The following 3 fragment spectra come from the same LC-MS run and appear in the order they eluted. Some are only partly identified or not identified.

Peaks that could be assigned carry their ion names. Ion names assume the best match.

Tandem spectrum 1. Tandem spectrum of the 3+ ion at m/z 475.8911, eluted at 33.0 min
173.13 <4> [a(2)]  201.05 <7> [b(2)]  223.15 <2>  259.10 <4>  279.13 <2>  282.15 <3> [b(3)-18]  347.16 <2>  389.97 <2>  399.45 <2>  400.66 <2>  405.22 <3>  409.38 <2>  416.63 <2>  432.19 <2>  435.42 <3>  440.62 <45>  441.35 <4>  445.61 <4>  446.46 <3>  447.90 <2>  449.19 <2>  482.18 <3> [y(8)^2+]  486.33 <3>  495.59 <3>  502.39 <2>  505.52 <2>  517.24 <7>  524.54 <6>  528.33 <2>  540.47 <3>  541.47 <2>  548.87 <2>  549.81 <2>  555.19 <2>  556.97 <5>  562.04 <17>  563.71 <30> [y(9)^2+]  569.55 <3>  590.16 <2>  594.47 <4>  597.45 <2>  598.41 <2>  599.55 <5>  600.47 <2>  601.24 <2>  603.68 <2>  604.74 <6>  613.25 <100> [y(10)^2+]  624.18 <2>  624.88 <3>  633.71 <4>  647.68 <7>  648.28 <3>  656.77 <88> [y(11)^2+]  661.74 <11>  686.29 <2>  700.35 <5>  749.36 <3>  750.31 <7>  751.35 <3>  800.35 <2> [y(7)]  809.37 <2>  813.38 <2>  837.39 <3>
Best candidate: ISVYYNEASS(+27.99)HK, 45% or ISVYYNEAS(+27.99)SHK, 40%

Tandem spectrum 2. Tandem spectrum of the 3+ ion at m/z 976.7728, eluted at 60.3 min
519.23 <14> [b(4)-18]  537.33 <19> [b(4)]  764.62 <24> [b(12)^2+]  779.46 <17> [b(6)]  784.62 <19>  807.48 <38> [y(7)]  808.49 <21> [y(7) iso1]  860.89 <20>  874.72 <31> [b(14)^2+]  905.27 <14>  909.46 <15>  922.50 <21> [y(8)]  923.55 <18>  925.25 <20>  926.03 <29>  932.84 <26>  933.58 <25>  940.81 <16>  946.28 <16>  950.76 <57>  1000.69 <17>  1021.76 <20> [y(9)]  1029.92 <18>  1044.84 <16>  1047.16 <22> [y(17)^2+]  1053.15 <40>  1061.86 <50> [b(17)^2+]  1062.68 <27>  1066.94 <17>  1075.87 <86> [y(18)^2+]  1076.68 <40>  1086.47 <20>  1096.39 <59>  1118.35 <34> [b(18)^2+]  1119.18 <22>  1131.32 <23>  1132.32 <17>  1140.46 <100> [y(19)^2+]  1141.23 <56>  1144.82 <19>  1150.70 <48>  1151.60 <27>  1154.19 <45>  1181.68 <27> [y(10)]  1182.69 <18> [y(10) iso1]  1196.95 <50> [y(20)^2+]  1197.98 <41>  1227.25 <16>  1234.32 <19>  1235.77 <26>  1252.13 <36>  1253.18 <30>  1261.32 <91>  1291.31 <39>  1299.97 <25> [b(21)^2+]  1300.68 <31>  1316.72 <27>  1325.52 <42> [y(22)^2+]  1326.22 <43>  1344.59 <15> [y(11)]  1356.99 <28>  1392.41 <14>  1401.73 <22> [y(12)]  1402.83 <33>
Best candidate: (+27.99)-NHEQLEGNERYEGYC(+57.02)VDLAYEIAK, 80%

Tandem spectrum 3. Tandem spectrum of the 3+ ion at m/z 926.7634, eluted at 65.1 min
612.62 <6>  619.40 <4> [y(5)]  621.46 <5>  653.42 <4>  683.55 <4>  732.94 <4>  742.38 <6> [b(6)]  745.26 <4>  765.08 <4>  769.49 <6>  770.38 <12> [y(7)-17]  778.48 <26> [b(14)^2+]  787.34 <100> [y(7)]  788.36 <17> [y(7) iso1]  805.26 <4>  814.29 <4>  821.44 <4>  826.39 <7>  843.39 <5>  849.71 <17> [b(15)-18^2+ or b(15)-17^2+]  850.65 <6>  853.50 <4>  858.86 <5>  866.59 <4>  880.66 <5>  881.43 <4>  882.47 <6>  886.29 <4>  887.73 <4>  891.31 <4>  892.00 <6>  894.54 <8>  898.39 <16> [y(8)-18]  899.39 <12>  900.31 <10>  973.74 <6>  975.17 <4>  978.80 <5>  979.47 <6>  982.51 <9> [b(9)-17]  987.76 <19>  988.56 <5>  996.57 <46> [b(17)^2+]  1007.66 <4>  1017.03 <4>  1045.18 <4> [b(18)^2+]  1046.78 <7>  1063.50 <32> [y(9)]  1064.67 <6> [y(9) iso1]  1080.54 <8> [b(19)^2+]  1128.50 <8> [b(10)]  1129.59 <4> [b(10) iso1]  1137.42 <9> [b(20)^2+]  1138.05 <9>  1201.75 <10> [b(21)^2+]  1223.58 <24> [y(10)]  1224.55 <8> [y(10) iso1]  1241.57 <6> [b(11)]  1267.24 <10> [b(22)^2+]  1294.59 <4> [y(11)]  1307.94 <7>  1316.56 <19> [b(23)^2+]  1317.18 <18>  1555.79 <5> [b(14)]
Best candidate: AYHEQLSVAEIT(+27.99)NAC(+57.02)FEPANQMVK, 85%

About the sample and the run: Species listed for the study: Mus musculus and Rattus norvegicus. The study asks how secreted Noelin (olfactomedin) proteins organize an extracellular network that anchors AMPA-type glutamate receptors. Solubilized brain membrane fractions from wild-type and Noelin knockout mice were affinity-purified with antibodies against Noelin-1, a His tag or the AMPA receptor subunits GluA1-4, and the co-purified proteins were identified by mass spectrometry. Sample conditions: method: Orbitrap Elite, nanoLC-MS/MS, CID top-10, positive; genotype: Noelin-1/2/3 triple knockout; treatment: affinity purification with anti-GluA1-4 antibody mix. The proteins underwent trypsin digestion. Note that fragmentation was by CID. Low-resolution MS/MS; allow 0.5 m/z on fragment masses.